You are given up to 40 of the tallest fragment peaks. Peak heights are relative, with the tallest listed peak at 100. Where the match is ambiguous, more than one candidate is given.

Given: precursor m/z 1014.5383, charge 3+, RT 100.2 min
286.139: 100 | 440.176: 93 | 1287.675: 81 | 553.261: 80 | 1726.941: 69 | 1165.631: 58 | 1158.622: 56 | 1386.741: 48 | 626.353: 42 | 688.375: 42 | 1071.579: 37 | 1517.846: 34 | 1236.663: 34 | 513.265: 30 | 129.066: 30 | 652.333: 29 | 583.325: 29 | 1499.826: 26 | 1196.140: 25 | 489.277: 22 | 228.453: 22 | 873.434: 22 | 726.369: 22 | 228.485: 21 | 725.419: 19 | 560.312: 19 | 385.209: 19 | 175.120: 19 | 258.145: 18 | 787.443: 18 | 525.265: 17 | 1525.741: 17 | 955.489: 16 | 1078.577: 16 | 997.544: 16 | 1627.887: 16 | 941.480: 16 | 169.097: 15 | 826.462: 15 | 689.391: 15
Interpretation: [Gln->pyro-Glu]-QAEQLVFPLEKEEPAIAPIEHVLSGWK [probable]
Modifications: cyclisation to pyroglutamate on the N-terminus; Calculated mass: 3040.5910 Da; Organism: Homo sapiens; Residues whose order the peaks leave open: Q1-Q4, F7-E13, P14-I16, P18-I19, V22-K27
Matched peaks: 258.145 internal LSG | 440.176 b4 | 525.265 a5 | 553.261 b5 | 583.325 y10^2+ | 652.333 b6 | 689.391 y6 | 726.369 internal PLEKEE | 826.462 y7 | 955.489 y8 | 1165.631 y10 | 1236.663 y11 | 1499.826 y14-18 | 1517.846 y14

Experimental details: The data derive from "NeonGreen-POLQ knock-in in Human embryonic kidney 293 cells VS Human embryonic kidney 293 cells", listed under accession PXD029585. The biological material was derived from Homo sapiens. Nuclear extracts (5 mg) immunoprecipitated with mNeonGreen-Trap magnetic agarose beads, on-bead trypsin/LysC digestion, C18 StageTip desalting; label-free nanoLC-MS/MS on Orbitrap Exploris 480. Sample conditions: strain: HEK-293T; material: nuclear extract; extract: mNeonGreen-Trap immunoprecipitation. Digested with trypsin. Peptides were fragmented with HCD and the spectra were recorded on Orbitrap Exploris 480.